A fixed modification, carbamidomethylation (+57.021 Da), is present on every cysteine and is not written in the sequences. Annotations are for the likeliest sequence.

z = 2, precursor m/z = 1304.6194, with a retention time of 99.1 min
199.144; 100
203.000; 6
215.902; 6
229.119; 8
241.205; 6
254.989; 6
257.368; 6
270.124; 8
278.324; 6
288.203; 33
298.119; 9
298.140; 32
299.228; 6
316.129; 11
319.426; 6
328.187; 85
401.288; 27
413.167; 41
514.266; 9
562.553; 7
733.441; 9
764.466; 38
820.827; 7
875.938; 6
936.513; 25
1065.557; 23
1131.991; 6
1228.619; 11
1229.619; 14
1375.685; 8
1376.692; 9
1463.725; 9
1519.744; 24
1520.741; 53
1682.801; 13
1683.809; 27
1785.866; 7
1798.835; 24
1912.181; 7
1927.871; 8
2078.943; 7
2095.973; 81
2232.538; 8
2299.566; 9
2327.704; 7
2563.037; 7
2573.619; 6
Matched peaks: b2 at 199.14, int VE at 229.12, y2 at 288.20, int EW-H2O at 298.12, int PAE at 298.14, int EW at 316.13, b3 at 328.19, y3 at 401.29, int PAED at 413.17, b4 at 514.27, y6 at 764.47, y8 at 936.51, y9 at 1065.56, y10 at 1228.62, y10 iso1 at 1229.62, y11 at 1375.69, y11 iso1 at 1376.69, y13 at 1519.74, y14 at 1682.80
First choice: VVEWPAEDYGSFYEGDSYIILR
Confidence: confident, 99%
PTMs: none | Formula: C122H170N26O38 | Mass error: +2.8 ppm | Intensity explained: 60% | Bond coverage: 12 of 21 | Residues the ladder does not order: P5-D8, G10-S11, G15-D16, S17-I19, L21-R22

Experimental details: For digestion, trypsin was used. Instrument = Q Exactive.